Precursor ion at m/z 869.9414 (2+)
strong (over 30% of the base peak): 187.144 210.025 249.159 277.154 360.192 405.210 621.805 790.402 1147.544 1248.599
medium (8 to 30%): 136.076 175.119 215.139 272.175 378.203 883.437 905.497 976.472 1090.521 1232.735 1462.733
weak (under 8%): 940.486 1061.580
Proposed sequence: LYTLTGNWSQAVTER (0.99)
Mods: none
Formula: C77H119N21O25
Calculated mass: 1737.8686 Da
Intensity explained: 77%
Bonds covered: 9 of 14
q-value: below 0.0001
Labelled peaks: 136.076 is immonium Y, 175.119 is y1, 187.144 is int TL-CO, 215.139 is int TL, 249.159 is a2, 277.154 is b2, 360.192 is b3-H2O, 378.203 is b3, 405.210 is y3, 790.402 is y7, 976.472 is y8, 1090.521 is y9, 1147.544 is y10, 1248.599 is y11, 1462.733 is y13

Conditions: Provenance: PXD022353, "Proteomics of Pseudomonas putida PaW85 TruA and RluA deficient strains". Sample origin: Pseudomonas putida KT2440. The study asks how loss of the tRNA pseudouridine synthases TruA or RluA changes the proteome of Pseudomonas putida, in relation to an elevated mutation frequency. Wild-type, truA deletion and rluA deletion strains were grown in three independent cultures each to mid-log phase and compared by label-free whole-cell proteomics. Recorded for this sample: strain: PaW85 (KT2440 isogenic); material: whole cells; genotype: truA deletion; medium: M9 glucose + casamino acids; time: mid-log phase. Proteolytic enzyme: trypsin. Spectrometer: LTQ Orbitrap XL.